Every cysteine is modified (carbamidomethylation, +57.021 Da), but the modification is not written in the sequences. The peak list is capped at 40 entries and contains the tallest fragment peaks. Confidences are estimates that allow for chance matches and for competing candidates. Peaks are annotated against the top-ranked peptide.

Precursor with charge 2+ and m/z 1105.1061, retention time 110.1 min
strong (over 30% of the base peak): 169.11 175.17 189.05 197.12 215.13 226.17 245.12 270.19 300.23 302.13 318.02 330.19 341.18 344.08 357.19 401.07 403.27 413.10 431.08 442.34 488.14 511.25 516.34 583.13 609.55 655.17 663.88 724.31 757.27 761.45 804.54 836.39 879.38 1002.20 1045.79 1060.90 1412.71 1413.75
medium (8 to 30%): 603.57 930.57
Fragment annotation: y1 at 175.17, y8 at 836.39, y14 at 1412.71, b2 at 189.05, b3 at 318.02, b4 at 431.08, b4-18 at 413.10
Candidates, best first:
- GMELLGPVPVLPGLGTLFEGGR, probability 90%
Modified residues: none
Chemical formula: C101H165N25O28S
Monoisotopic mass: 2208.1977 Da
Error: -0.0 ppm
Matched intensity: 21%
Observed mass: 2208.198 Da
Order taken from the database: G1-M2, L5-V8, P9-L14, G15-G21

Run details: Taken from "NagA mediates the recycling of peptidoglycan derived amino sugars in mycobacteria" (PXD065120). The sample originates from Mycolicibacterium smegmatis. Recorded for this sample: material: whole cells; medium: Middlebrook 7H9; time: mid-exponential phase (OD600 0.8); genotype: wild type. enzyme=trypsin. MS used: Orbitrap Fusion. MS2 resolution: low (0.5 m/z tolerance).